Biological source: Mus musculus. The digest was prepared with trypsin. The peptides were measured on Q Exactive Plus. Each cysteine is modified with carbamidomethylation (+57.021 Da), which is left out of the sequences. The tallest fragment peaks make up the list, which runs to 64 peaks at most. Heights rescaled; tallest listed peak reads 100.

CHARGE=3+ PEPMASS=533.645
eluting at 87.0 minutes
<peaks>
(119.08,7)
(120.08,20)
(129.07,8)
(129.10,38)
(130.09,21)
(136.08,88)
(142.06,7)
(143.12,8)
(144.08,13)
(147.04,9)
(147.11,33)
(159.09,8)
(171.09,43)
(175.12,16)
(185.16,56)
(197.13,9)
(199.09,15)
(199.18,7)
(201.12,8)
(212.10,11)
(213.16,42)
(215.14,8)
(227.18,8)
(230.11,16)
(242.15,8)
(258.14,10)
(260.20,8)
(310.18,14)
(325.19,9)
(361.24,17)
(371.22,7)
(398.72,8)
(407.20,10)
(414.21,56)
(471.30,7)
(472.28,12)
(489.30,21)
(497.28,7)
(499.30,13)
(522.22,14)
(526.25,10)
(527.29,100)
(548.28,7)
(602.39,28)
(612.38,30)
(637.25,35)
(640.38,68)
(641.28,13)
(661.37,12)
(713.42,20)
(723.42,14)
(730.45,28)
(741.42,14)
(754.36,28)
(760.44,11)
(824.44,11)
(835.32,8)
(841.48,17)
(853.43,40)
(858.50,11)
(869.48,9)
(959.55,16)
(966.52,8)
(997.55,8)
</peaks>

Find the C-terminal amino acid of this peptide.
Lysine [K].

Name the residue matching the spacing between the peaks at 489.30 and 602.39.
The separation is 113.09, consistent with leucine or isoleucine (L/I) at residue mass 113.08.

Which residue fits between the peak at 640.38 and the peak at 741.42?
Here the gap is 101.04, a match for threonine (T) with its residue mass of 101.05.

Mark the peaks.
147.11 (y1), 260.20 (y2), 361.24 (y3), 489.30 (y4), 602.39 (y5), 730.45 (y6), 858.50 (y7), 959.55 (y8), 414.21 (b3), 527.29 (b4), 640.38 (b5), 741.42 (b6), 371.22 (b6^2), 869.48 (b7), 997.55 (b8), 129.10 (y1-18), 130.09 (y1-17), 472.28 (y4-17), 713.42 (y6-17), 841.48 (y7-17), 723.42 (b6-18), 661.37 (b11-18^2), 499.30 (a4), 612.38 (a5), 197.13 (internal-IT-18), 199.18 (internal-LI-28), 212.10 (internal-TQ-18), 215.14 (internal-IT), 227.18 (internal-LI), 230.11 (internal-TQ), 242.15 (internal-QI)

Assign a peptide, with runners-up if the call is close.
RQELITQQIQTLK
How sure: high
Runners-up: none found

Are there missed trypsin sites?
The sequence shows 1: after R1.

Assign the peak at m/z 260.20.
m/z 260.20, ion y2, the last 2 residues (LK), charge 1+.

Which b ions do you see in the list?
b3, b4, b5, b6, b7 and b8.